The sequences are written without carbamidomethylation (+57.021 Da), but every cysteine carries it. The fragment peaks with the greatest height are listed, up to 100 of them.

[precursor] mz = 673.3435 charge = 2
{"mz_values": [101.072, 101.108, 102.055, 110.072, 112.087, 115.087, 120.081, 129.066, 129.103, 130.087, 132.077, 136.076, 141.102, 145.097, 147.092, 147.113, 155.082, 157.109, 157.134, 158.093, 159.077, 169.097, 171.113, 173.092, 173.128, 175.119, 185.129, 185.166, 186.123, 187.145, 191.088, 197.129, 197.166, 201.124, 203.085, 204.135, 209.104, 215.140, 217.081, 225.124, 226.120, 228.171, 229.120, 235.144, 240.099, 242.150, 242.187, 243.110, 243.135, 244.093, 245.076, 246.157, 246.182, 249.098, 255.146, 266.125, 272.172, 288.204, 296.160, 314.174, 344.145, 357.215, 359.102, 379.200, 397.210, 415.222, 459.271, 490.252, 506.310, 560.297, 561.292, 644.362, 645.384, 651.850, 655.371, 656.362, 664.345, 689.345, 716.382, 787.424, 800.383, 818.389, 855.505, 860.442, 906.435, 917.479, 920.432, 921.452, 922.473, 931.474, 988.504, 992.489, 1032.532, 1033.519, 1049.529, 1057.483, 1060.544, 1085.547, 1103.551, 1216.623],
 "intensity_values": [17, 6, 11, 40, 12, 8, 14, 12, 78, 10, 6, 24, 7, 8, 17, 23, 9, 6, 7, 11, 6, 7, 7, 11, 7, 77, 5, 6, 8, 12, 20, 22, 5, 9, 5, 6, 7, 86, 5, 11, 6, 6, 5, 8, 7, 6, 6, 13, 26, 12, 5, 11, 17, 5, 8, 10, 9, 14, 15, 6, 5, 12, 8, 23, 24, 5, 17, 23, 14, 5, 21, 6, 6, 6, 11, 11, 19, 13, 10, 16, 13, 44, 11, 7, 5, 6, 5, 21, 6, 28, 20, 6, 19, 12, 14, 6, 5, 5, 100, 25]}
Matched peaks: 147.113 y1+; 246.182 y2+; 490.252 y4+; 561.292 y5+; 689.345 y6+; 818.389 y7+; 931.474 y8+; 1032.532 y9+; 1103.551 y10+; 1216.623 y11+; 243.135 b2+; 314.174 b3+; 415.222 b4+; 129.103 y1-H2O+; 130.087 y1-NH3+; 228.171 y2-H2O+; 357.215 y3-H2O+; 800.383 y7-H2O+; 1085.547 y10-H2O+; 225.124 b2-H2O+; 296.160 b3-H2O+; 397.210 b4-H2O+; 102.055 a1+; 215.140 a2+; 664.345 parent-H2O++; 344.145 internal N[Deamidated]EV; 101.072 imm. Q; 101.108 imm. K
Top candidate: EIATIEQAN[Deamidated]EVK
ID confidence: secure, 99%
Chemical formula: C57H96N14O23
Monoisotopic mass: 1344.6773 Da
Bonds covered: 10 of 11
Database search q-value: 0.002
Protein match: Large ribosomal subunit protein bL9 (rplI, A0ABY3Z316)
Residues: 58-69
Observed mass: 1344.672 Da

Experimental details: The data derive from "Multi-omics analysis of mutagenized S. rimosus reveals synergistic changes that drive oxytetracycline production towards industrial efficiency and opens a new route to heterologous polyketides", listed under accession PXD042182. The material is from Streptomyces rimosus subsp. rimosus. Conditions of this sample: material: cells. Digestion protease: trypsin. The instrument in this experiment was Q Exactive HF. The software merged each recognised isotope cluster into one peak at charge 1.